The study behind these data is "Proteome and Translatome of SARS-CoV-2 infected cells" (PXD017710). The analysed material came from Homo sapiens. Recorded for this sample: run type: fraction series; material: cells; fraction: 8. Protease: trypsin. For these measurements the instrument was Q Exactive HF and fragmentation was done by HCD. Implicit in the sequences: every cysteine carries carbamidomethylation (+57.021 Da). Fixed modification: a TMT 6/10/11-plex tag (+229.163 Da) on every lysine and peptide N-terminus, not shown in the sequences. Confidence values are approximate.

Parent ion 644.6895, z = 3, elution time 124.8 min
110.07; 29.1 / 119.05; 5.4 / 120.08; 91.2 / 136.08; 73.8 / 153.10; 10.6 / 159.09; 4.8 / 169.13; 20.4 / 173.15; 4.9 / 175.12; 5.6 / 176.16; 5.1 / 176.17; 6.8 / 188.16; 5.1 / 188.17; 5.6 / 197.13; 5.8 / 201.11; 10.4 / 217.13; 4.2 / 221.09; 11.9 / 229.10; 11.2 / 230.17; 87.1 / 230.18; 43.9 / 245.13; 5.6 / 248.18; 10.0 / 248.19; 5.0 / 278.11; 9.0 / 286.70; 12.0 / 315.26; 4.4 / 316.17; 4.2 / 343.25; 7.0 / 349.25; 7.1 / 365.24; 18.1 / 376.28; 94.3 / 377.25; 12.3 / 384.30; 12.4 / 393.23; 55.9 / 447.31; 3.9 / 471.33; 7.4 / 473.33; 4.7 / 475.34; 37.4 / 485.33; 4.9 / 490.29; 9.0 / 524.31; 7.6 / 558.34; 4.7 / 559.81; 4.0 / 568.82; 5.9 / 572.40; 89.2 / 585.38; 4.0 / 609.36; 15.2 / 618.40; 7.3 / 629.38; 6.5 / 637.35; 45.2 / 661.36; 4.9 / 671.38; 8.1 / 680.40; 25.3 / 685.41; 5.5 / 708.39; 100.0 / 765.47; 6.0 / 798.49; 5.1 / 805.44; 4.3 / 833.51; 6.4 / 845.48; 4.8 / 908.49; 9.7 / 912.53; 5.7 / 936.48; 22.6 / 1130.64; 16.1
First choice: YPFAPMYGGFPVK (0.99)
PTMs: only the fixed ones
Theoretical neutral mass: 1931.0421 Da
Matched intensity: 74%
Backbone bonds with an ion: 10 of 12
Precursor neutral mass: 1931.047 Da
Peak annotations: 120.08 = immonium F | 136.08 = immonium Y | 169.13 = internal PV-CO | 197.13 = internal PV | 201.11 = internal PM-CO | 217.13 = internal PF-CO | 221.09 = internal YG | 229.10 = internal PM | 230.17 = intact tag | 245.13 = internal PF | 278.11 = internal YGG | 286.70 = y_3²⁺ | 316.17 = internal PFA | 365.24 = a_1 | 376.28 = y_1 | 393.23 = b_1 | 475.34 = y_2 | 490.29 = b_2 | 572.40 = y_3 | 609.36 = a_3 | 637.35 = b_3 | 680.40 = a_4 | 708.39 = b_4 | 805.44 = b_5 | 833.51 = y_6 | 908.49 = a_6 | 936.48 = b_6